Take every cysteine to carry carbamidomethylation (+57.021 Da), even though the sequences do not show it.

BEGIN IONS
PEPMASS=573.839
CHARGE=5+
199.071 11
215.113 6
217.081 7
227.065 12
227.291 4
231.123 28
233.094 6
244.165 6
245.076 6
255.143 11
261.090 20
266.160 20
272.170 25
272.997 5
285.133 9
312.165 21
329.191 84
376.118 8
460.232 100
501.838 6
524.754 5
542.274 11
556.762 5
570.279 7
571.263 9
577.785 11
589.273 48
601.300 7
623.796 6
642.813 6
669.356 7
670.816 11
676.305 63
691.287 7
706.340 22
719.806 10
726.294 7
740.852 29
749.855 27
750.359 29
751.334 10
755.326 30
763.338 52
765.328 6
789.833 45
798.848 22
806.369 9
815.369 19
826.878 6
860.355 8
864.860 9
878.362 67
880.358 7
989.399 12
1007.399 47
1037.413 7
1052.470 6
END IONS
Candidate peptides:
1) KHFES[Phospho]TGRASAEGASMMEDSSEMGPR (45%)
2) KHFESTGRAS[Phospho]AEGASMMEDSSEMGPR (35%)
3) KHFEST[Phospho]GRASAEGASMMEDSSEMGPR (15%)
The fragments leave the site open.
Neutral mass: 2864.159 Da
Peak labels, taking the likeliest candidate:
| m/z | ion |
|---|---|
| 199.071 | SE-H2O internal |
| 217.081 | SE internal |
| 227.065 | ED-H2O internal |
| 233.094 | ME-CO internal |
| 245.076 | ED internal |
| 255.143 | y2-NH3 |
| 261.090 | ME internal |
| 266.160 | b2 |
| 272.170 | y2 |
| 285.133 | HF internal |
| 312.165 | y3-NH3 |
| 329.191 | y3 |
| 376.118 | MED internal |
| 460.232 | y4 |
| 542.274 | b4 |
| 571.263 | y5-H2O |
| 577.785 | b11-H3PO4(2+) |
| 589.273 | y5 |
| 670.816 | b13-H3PO4(2+) |
| 676.305 | y6 |
| 706.340 | b14-H3PO4(2+) |
| 719.806 | b13(2+) |
| 749.855 | b15-H3PO4(2+) |
| 750.359 | b15-H3PO4(2+) M+1 |
| 755.326 | b14(2+) |
| 763.338 | y7 |
| 789.833 | b15-H2O(2+) |
| 798.848 | b15(2+) |
| 815.369 | b16-H3PO4(2+) |
| 860.355 | y8-H2O |
| 878.362 | y8 |
| 989.399 | y9-H2O |
| 1007.399 | y9 |

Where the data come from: The sample was obtained from Xenopus tropicalis. Recorded for this sample: material: whole embryo lysate, soluble fraction; genotype: mink1 crispant; treatment: Cas9 with mink1 sgRNA injection; time: stage 12. Instrument | LTQ Orbitrap Elite.